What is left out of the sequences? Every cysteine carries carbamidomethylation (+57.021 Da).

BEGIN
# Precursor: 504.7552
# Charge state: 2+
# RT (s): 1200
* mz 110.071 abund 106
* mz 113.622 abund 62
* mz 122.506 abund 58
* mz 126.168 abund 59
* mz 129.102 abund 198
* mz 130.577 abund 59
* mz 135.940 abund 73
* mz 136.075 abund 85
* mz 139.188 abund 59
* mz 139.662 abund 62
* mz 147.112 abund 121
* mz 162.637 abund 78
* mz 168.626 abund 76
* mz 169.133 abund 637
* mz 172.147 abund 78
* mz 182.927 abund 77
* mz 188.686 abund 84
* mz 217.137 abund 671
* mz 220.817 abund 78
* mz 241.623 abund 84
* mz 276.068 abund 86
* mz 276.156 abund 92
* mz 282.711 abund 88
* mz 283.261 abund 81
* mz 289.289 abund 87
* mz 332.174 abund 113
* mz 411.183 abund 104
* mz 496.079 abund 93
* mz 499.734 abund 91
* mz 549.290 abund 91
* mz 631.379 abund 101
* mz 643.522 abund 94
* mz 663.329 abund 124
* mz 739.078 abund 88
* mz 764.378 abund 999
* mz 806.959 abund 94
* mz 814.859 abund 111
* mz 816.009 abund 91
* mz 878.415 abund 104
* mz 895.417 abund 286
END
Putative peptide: IMTNSSVEK (firm)
Modified residues: none; Chemical formula: C41H73N11O16S; Monoisotopic mass: 1007.4957 Da; Precursor error: +0.1 ppm; Bond coverage: 6 of 8; Source protein: Dihydrolipoyl dehydrogenase (Fjoh_4676, A5FAU2); Protein positions: 229-237
Assignments: 129.10 [y1-H2O], 147.11 [y1], 217.14 [a2], 276.16 [y2], 332.17 [y6²⁺], 549.29 [y5], 663.33 [y6], 764.38 [y7], 895.42 [y8]

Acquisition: Sample species: Flavobacterium johnsoniae UW101. Sample details: strain: UW101; extract: SDS-PAGE gel bands, trypsin digest. The protease here was trypsin. Instrument of acquisition: Orbitrap Fusion Lumos.